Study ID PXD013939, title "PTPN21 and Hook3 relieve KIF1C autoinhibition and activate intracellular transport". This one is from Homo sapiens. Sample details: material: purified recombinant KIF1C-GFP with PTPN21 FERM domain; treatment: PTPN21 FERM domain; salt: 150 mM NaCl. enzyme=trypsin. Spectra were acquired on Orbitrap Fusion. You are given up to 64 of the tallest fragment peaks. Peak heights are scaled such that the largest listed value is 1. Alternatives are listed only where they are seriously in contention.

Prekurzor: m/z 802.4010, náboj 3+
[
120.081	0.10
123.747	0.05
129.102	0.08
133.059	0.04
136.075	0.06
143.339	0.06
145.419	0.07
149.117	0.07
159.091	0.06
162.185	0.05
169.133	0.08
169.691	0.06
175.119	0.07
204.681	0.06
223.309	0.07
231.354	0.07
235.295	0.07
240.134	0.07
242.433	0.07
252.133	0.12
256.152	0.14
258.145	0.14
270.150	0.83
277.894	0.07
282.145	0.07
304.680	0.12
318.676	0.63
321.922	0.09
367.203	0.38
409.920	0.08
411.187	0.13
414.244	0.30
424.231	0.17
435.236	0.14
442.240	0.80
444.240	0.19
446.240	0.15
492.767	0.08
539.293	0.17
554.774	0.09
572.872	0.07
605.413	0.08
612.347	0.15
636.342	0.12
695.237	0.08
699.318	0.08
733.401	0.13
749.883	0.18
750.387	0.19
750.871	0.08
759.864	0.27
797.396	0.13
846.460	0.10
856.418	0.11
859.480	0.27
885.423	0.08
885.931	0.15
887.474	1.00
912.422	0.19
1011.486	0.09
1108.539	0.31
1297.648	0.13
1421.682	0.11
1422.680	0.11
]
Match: ERGVPPPPGPPSEPVDW[Trp->Kynurenin]NFAQK (confidence 35%)
Marked peaks: imm F 120.081, y1-H2O+ 129.102, imm W 159.091, int PPG 252.133, y2-NH3+ 258.145, b5++ 270.150, int PPS 282.145, b6++ 318.676, b7++ 367.203, int PPSE 411.187, a4+ 414.244, b4-H2O+ 424.231, b9-H2O++ 435.236, b4+ 442.240, b9++ 444.240, int PPPPG 446.240, b10++ 492.767, b5+ 539.293, y9++ 554.774, b6+ 636.342, b7+ 733.401, y13++ 759.864, y6+ 797.396, a9+ 859.480, y16++ 885.423, y16++ M+1 885.931, b9+ 887.474, y7+ 912.422, y8+ 1011.486, y9+ 1108.539, b13+ 1297.648, y12+ 1421.682, y12+ M+1 1422.680